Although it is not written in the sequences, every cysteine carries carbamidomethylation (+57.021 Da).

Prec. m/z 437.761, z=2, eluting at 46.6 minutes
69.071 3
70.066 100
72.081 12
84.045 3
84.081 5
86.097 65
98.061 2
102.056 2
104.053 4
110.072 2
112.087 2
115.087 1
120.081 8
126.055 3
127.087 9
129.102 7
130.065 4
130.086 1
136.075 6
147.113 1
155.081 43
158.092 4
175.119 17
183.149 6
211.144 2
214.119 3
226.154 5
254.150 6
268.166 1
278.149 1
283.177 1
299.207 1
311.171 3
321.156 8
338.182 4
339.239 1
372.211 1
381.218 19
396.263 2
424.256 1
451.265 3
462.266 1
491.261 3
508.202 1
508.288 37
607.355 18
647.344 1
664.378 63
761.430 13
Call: IPGVGLYR 99%
Mods: none; Elemental formula: C41H67N11O10; Theoretical neutral mass: 873.5072 Da; Explained intensity: 88%
Assignments:
m/z 70.066: immonium P
m/z 72.081: immonium V
m/z 86.097: immonium L/I
m/z 112.087: immonium R-NH3
m/z 127.087: int. PG-CO
m/z 136.075: immonium Y
m/z 155.081: int. PG
m/z 158.092: y1-NH3
m/z 175.119: y1
m/z 183.149: a2
m/z 211.144: b2
m/z 214.119: int. GVG
m/z 254.150: int. PGV
m/z 268.166: b3
m/z 311.171: int. PGVG
m/z 321.156: y2-NH3
m/z 338.182: y2
m/z 381.218: y7^2
m/z 396.263: a5
m/z 424.256: b5
m/z 451.265: y3
m/z 491.261: y4-NH3
m/z 508.288: y4
m/z 607.355: y5
m/z 664.378: y6
m/z 761.430: y7

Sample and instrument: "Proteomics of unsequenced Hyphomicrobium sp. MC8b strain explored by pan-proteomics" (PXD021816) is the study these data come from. Sampled organism(s): Hyphomicrobium sp. MC8b. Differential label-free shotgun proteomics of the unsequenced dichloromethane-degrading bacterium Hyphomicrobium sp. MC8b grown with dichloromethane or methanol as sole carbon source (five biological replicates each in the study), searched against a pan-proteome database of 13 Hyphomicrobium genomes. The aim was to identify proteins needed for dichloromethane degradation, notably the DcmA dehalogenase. Recorded for this sample: strain: MC8b; material: cells; medium: mineral minimal medium; time: exponential phase; genome: PRJEB40967. Enzyme: trypsin. The mass spectrometer was Q Exactive HF.